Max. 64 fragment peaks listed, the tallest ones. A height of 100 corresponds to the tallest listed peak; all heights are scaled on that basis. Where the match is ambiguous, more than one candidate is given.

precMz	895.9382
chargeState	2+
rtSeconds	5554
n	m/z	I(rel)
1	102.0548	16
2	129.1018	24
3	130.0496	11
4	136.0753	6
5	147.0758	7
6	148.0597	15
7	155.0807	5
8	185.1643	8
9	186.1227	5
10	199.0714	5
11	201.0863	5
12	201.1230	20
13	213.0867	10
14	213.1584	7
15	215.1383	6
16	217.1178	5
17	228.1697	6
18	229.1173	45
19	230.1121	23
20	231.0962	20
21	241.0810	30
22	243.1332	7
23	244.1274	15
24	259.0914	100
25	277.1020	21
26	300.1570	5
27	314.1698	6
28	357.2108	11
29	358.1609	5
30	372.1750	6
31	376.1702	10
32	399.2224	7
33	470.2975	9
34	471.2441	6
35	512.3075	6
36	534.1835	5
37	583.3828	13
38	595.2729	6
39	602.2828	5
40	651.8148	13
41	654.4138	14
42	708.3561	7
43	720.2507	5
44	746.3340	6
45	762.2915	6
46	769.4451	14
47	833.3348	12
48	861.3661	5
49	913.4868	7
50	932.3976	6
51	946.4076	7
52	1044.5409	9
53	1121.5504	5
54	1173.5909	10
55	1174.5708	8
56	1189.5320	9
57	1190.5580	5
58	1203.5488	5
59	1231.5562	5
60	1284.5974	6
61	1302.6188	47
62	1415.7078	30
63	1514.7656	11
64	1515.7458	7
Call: VKEILADSGMEELVEE
P(correct): 99%
Error: -2.1 ppm
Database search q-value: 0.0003
Source protein: CD1375-like domain-containing protein (GXM18_07900, A0ABX6J1M2)
Measured neutral mass: 1789.862 Da
Order not shown by the fragments: V1-K2, S8-G9
Peaks accounted for: 259.0914: y2-H2O | 1302.6188: b12 | 229.1173: internal VE | 1415.7078: b13 | 277.1020: y2 | 201.1230: internal VE-CO | 102.0548: Imm-E | 148.0597: y1 | 654.4138: b6 | 769.4451: b7 | 651.8148: b12²⁺ | 583.3828: b5 | 1514.7656: b14 | 130.0496: y1-H2O | 357.2108: b3 | 1173.5909: b11 | 376.1702: y3 | 470.2975: b4 | 1044.5409: b10 | 185.1643: internal LV-CO | 213.1584: internal LV | 243.1332: internal EI | 708.3561: b13²⁺ | 913.4868: b9 | 372.1750: internal EEL | 471.2441: y4-H2O | 228.1697: b2 | 215.1383: internal EI-CO | 1284.5974: b12-H2O | 358.1609: y3-H2O | 300.1570: internal LAD

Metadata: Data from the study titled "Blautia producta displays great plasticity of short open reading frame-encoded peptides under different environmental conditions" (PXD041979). Species of origin: Blautia producta ATCC 27340 = DSM 2950. Recorded for this sample: strain: DSM 2950; genome: CP039126; material: cells; time: exponential phase; medium: YCFA; extract: low-molecular-weight fraction, basic depletion (ACN/TEAB). Enzymatic digestion was performed using trypsin. Fragmentation used: HCD.